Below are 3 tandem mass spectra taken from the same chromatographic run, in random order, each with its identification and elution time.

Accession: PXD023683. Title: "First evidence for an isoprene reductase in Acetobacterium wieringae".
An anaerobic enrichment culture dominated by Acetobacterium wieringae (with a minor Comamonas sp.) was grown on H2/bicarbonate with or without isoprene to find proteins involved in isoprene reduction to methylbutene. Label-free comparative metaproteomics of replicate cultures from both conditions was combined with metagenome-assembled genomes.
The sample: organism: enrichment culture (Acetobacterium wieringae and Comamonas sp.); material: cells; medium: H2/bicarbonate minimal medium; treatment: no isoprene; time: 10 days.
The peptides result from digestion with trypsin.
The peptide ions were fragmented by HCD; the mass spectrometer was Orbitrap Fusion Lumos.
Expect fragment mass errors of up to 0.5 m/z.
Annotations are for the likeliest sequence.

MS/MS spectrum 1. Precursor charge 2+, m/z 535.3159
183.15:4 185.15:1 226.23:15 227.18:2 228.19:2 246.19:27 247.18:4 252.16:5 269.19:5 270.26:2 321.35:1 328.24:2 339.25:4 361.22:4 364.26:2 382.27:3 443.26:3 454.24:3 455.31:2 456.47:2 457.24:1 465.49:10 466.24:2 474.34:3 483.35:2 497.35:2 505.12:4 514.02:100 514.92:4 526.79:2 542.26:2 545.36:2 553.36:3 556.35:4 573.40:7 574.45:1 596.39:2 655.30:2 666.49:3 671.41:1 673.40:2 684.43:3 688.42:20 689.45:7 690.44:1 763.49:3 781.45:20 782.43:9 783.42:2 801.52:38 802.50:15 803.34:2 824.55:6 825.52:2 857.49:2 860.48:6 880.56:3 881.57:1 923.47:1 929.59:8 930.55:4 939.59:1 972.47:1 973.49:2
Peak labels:
y2 246.19
y3 361.22
y4 474.34
y5 573.40
y6 688.42
y7 801.52
y8 929.59
y8++ 465.49
b2 269.19
b3 382.27
b4 497.35
b5 596.39
b7 824.55
y2-H2O 228.19
y5-NH3 556.35
b2-NH3 252.16
y5 13C 574.45
y6 13C 689.45
y7 13C 802.50
b7 13C 825.52
y8 13C 930.55
Candidate peptides:
#1 (carb)-PKIDVLDVK (85%)
Retention time: 34.4 min

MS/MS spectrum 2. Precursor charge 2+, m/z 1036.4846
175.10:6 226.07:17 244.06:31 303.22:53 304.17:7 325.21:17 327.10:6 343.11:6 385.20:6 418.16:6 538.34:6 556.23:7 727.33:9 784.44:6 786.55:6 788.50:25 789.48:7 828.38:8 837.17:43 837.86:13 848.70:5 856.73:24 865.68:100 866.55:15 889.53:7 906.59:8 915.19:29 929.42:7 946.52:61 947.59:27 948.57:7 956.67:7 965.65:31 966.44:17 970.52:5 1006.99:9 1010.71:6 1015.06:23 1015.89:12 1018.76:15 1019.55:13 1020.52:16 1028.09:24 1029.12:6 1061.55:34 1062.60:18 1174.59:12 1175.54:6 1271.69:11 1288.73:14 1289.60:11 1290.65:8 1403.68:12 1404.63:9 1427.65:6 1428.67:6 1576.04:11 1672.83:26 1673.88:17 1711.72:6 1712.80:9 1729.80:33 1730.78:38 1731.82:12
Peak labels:
y1 175.10
y2 303.22
y3 418.16
y8 889.53
y9 946.52
y10 1061.55
y11 1174.59
y12 1288.73
y13 1403.68
y16 1672.83
y16++ 837.17
y17 1729.80
y17++ 865.68
y18++ 915.19
y19++ 965.65
b2 244.06
b3 343.11
b8 784.44
y9-NH3 929.42
y12-NH3 1271.69
y17-H2O 1711.72
y17-NH3 1712.80
y19-H2O++ 956.67
b2-H2O 226.07
b3-H2O 325.21
y7 or y15++ 788.50
y9 13C 947.59
y10 13C 1062.60
y11 13C 1175.54
y12 13C 1289.60
y13 13C 1404.63
y16 13C 1673.88
y17 13C 1730.78
Candidate peptides:
#1 (carb)-VTVGPGDDNIDGTGANKDQR (85%)
Retention time: 28.5 min

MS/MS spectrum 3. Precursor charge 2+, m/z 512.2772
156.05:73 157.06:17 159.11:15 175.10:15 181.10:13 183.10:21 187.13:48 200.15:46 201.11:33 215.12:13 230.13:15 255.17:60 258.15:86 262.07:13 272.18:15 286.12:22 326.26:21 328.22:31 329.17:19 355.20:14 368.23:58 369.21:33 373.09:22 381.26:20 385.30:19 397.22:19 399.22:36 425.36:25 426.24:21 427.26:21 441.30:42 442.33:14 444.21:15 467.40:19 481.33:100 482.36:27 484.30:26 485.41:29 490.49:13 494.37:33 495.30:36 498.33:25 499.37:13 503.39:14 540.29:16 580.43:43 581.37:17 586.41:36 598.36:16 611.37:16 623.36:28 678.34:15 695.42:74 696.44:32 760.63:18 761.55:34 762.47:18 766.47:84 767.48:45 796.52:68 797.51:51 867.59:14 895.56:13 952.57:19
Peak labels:
y1 156.05
y2 255.17
y3 368.23
y4 481.33
y5 580.43
y6 695.42
y7 766.47
y8 895.56
y9 952.57
b3 258.15
b4 329.17
b5 444.21
a3 230.13
precursor-H2O++ 503.39
y4 13C 482.36
y5 13C 581.37
y6 13C 696.44
y7 13C 767.48
Candidate peptides:
#1 AGEADVLLVH (99%)
Retention time: 32.7 min